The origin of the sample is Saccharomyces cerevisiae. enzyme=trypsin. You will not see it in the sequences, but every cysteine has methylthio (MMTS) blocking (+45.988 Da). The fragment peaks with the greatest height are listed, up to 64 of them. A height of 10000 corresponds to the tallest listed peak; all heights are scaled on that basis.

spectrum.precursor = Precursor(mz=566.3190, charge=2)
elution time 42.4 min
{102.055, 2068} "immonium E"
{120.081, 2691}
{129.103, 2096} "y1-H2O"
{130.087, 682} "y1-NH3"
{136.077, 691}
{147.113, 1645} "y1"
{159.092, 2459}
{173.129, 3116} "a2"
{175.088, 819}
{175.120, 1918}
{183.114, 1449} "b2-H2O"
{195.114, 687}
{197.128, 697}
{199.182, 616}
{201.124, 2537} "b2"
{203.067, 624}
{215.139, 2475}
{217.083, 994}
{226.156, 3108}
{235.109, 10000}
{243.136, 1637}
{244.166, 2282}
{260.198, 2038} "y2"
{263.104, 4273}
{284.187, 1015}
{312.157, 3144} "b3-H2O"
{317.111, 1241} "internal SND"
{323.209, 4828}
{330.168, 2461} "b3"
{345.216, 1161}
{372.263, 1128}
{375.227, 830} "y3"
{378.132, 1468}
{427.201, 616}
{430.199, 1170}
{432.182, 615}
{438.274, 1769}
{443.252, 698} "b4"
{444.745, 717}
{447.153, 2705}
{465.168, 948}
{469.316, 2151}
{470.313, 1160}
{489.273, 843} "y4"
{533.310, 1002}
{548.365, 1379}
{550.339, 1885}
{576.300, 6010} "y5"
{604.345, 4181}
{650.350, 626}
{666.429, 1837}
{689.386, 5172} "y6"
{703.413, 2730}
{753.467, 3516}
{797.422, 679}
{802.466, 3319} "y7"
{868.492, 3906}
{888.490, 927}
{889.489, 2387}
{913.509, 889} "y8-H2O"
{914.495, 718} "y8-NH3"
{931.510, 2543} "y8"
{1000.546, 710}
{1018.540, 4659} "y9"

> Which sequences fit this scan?
LSELLSNDLK (prob. 0.99)

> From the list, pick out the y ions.
y1, y2, y3, y4, y5, y6, y7, y8 and y9.

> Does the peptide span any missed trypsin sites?
Missed sites: 0.